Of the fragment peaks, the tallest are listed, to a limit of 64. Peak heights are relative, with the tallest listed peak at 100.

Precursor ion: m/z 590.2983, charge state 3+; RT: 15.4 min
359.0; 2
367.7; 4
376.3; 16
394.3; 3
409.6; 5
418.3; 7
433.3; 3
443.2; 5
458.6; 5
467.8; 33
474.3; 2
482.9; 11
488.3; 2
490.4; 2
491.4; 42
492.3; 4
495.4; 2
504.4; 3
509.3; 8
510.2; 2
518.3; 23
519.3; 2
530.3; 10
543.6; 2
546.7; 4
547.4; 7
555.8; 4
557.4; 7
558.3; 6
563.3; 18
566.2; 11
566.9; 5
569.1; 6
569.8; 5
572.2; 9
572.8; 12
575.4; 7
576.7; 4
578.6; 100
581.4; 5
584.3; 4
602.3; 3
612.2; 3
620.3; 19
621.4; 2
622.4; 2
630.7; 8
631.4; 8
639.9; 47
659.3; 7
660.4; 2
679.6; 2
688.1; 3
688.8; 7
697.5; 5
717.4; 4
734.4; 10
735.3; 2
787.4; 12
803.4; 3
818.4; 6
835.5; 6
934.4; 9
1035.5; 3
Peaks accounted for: 376.3 is y1; 491.4 is y2; 620.3 is y3; 734.4 is y4; 835.5 is y5; 418.3 is y5^2; 555.8 is y7^2; 443.2 is b2; 530.3 is b3; 659.3 is b4; 787.4 is b5; 934.4 is b6; 467.8 is b6^2; 1035.5 is b7; 518.3 is b7^2; 639.9 is b9^2; 474.3 is y2-NH3; 602.3 is y3-H2O; 717.4 is y4-NH3; 482.9 is y6-H2O^2; 509.3 is b7-H2O^2; 566.2 is b8-H2O^2; 630.7 is b9-H2O^2; 492.3 is y2 M+1; 621.4 is y3 M+1; 660.4 is b4 M+1; 735.3 is y4 M+1
Putative IDs:
* (tmt)-NVSEQM(ox)TNEDK(tmt) - 99%
PTMs: a TMT 6/10/11-plex tag on the N-terminus, oxidation on M6 and a TMT 6/10/11-plex tag on K11
Chemical formula: C66[13C]8H123N17[15N]2O28S
Theoretical neutral mass: 1767.8715 Da
Precursor error: +0.9 ppm
Matched intensity: 53%
Bond coverage: 9 of 10
Source protein: RecQ-mediated genome instability protein 1 (RMI1, Q9H9A7)
Location: 377-387
Neutral mass: 1767.873 Da
Order taken from the database: N1-V2

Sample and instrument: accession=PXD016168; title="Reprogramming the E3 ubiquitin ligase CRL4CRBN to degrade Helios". Sample from Homo sapiens. Conditions of this sample: run type: fraction series; strain: Jurkat; material: cells; health: T-cell acute lymphoblastic leukemia cell line; time: 4 hours; tmt channels: vehicle (DMSO) x3, ALV1 1 µM, ALV2 1 µM; fraction: 6. Protease for the digest: trypsin. Mass spectrometer: Orbitrap Fusion Lumos. Fragmentation method: CID. MS2 resolution: low (0.5 m/z tolerance).